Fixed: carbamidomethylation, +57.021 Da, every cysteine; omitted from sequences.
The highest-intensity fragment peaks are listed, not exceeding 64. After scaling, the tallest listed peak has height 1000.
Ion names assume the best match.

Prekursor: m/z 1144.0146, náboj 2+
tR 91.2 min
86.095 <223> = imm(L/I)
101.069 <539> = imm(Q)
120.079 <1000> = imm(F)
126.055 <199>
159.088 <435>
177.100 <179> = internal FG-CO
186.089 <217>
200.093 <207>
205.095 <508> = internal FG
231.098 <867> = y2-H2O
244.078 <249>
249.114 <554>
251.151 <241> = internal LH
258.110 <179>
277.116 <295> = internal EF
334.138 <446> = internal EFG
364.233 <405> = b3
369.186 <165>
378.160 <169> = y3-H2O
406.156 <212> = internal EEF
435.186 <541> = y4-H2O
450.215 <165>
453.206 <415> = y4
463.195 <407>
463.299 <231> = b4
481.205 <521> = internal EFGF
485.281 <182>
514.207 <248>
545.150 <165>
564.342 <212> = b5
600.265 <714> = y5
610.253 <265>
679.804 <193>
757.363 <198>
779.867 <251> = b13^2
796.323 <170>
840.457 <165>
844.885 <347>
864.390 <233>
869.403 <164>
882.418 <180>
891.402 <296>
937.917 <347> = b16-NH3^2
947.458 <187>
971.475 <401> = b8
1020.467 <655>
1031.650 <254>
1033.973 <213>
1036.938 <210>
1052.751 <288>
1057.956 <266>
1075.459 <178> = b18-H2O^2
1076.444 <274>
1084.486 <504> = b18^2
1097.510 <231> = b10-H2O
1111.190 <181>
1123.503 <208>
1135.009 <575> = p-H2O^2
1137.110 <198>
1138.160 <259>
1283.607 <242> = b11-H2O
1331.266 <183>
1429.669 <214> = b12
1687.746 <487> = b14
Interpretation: LLHVTEYDGSWQEEFGFET - 99%
Modifications: none
Formula: C105H143N23O35
Theoretical neutral mass: 2286.0117 Da
Precursor mass error: +1.3 ppm
Matched intensity: 55%
Backbone bonds with an ion: 9 of 18
Source protein: A-type ATP synthase subunit I (atpI, I3R1C6)
Position in protein: 31-49
Order taken from the database: L1-H3, E6-D8, G9-Q12, G16-E18

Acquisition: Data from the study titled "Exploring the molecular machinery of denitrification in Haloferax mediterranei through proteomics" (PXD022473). The sample was prepared from Haloferax mediterranei ATCC 33500. Sample details: strain: R-4 (ATCC 33500); material: membrane fraction (detergent micelles); genotype: wild type; treatment: anaerobic with 50 mM nitrate (denitrifying); time: 6 days anaerobic incubation; medium: 20% salt water with 0.5% yeast extract; extract: Triton X-100 solubilised membrane proteins; method: reversed-phase peptide LC, positive ESI QTOF, Auto MS/MS. Digestion enzyme: trypsin. Fragmentation by CID.